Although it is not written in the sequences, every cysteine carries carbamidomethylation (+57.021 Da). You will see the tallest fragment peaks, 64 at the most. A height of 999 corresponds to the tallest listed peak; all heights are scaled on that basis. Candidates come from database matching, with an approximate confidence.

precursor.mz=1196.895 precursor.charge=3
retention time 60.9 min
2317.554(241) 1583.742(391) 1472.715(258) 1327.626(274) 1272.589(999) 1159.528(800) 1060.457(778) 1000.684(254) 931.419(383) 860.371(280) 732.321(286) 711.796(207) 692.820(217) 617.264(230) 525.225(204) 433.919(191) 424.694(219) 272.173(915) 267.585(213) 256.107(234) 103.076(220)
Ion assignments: no ion series assigned
Sequence: unknown

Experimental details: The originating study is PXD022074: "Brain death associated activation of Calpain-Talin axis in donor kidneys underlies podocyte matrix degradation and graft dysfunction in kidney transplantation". Sample from Homo sapiens. Experimental condition: run type: fraction series; material: kidney cortex biopsy, pooled; fraction: gel slice 07. The protease used was trypsin. Data were collected on Q Exactive HF.